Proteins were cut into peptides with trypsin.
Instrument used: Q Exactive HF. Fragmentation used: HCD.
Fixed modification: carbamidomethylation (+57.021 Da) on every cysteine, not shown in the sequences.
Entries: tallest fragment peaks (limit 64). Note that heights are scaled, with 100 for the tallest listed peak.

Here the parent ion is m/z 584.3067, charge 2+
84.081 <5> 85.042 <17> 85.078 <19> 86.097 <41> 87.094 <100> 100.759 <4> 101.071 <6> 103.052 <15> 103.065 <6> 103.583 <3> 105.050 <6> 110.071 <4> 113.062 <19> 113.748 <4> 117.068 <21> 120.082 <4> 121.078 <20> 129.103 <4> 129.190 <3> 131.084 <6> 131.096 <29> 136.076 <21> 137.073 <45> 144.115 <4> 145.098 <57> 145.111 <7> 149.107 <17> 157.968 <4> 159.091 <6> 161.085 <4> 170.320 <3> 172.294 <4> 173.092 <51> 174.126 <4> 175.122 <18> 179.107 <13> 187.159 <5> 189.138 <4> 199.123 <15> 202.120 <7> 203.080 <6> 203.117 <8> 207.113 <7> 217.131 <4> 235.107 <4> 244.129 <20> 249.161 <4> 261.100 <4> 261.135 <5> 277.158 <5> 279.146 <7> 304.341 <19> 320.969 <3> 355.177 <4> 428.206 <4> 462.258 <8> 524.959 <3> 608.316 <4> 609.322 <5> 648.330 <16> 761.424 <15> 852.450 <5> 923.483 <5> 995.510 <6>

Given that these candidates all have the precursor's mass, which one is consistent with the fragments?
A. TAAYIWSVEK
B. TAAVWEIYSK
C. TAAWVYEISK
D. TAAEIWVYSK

TAAYIWSVEK, candidate A. Matched b and y fragment ions: 6 for A, 3 for B, 3 for C and 3 for D.

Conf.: 0.98
Assigned peaks:
84.081 Imm-K-NH3
86.097 Imm-L/I
129.103 y1-H2O
136.076 Imm-Y
145.098 a2
159.091 Imm-W
173.092 b2
244.129 b3
462.258 y4
648.330 y5
761.424 y6
995.510 y8